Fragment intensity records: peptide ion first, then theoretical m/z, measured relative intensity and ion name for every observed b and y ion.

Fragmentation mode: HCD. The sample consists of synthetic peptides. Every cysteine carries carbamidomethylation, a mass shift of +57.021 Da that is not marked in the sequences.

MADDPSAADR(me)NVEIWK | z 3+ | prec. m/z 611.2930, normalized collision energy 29
(147.113,7) "y1+"
(203.085,25) "b2+"
(318.112,9) "b3+"
(333.192,21) "y2+"
(433.139,10) "b4+"
(446.276,5) "y3+"
(479.777,2) "y7++"
(572.809,1) "y9++"
(575.319,3) "y4+"
(608.328,2) "y10++"
(651.844,7) "y11++"
(700.370,100) "y12++"
(757.884,23) "y13++"
(815.397,72) "y14++"
(850.916,58) "y15++"
(958.547,2) "y7+"

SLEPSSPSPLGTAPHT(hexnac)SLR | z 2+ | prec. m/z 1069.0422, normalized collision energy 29
(175.119,10) "y1+"
(201.123,25) "b2+"
(288.203,3) "y2+"
(330.166,19) "b3+"
(601.283,21) "b6+"
(676.862,4) "y11++"
(679.362,4) "y4+"
(768.904,26) "y13++"
(785.368,11) "b8+"
(812.420,10) "y14++"
(904.463,100) "y16++"
(913.474,40) "y6+"
(968.984,15) "y17++"
(984.511,5) "y7+"
(995.504,4) "b10+"
(1052.526,4) "b11+"
(1085.559,4) "y8+"
(1142.580,20) "y9+"
(1224.611,5) "b13+"
(1352.717,23) "y11+"
(1536.802,40) "y13+"

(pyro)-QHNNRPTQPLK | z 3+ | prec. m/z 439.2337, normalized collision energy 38
(147.113,52) "y1+"
(249.098,100) "b2+"
(260.197,11) "y2+"
(317.146,34) "b5++"
(357.250,21) "y3+"
(363.141,28) "b3+"
(365.673,11) "b6++"
(416.196,65) "b7++"
(477.184,9) "b4+"
(480.226,37) "b8++"
(534.301,5) "y9++"
(633.285,33) "b5+"
(831.386,22) "b7+"
(959.444,27) "b8+"

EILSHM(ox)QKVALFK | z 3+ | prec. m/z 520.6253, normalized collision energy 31
(147.113,38) "y1+"
(243.134,26) "b2+"
(294.181,33) "y2+"
(353.237,2) "y6++"
(356.218,2) "b3+"
(407.265,9) "y3+"
(478.302,24) "y4+"
(490.784,12) "y8++"
(559.313,48) "y9++"
(577.371,19) "y5+"
(602.829,100) "y10++"
(633.847,1) "b11++"
(659.371,100) "y11++"
(705.466,6) "y6+"
(707.382,4) "b12++"
(715.913,6) "y12++"
(727.344,1) "b6+"
(833.524,6) "y7+"
(855.403,2) "b7+"
(980.560,8) "y8+"
(1117.619,1) "y9+"

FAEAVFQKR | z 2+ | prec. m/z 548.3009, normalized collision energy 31
(175.119,17) "y1+"
(219.113,90) "b2+"
(289.674,2) "y4++"
(303.214,9) "y2+"
(339.208,8) "y5++"
(348.155,43) "b3+"
(374.727,18) "y6++"
(419.193,35) "b4+"
(431.272,18) "y3+"
(439.248,61) "y7++"
(474.767,65) "y8++"
(518.261,8) "b5+"
(578.341,100) "y4+"
(665.329,1) "b6+"
(677.409,65) "y5+"
(748.446,83) "y6+"
(877.489,92) "y7+"
(948.526,26) "y8+"

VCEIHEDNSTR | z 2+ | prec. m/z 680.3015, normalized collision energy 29
(175.119,9) "y1+"
(260.106,37) "b2+"
(389.149,54) "b3+"
(429.689,46) "y7++"
(477.242,12) "y4+"
(550.752,11) "y9++"
(592.269,23) "y5+"
(630.767,71) "y10++"
(639.292,8) "b5+"
(721.311,42) "y6+"
(858.370,100) "y7+"
(971.454,14) "y8+"
(1100.497,30) "y9+"

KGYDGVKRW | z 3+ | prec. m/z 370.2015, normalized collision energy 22
(245.150,3) "y3++"
(323.195,61) "y5++"
(361.198,5) "y2+"
(380.709,5) "y6++"
(452.754,5) "b8++"
(462.240,8) "y7++"
(464.214,13) "b4+"
(489.293,16) "y3+"
(490.751,100) "y8++"
(521.235,3) "b5+"

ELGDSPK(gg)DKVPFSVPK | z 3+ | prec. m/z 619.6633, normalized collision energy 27
(147.113,4) "y1+"
(243.134,8) "b2+"
(244.166,43) "y2+"
(337.697,23) "y6++"
(343.234,2) "y3+"
(387.231,2) "y7++"
(430.266,2) "y4+"
(577.334,3) "y5+"
(592.301,2) "b10++"
(629.861,2) "y10++"
(674.387,52) "y6+"
(678.388,45) "y11++"
(721.904,44) "y12++"
(773.456,6) "y7+"
(779.417,14) "y13++"
(807.412,2) "b14++"
(807.928,100) "y14++"
(864.470,6) "y15++"
(1016.578,2) "y9+"
(1183.595,2) "b10+"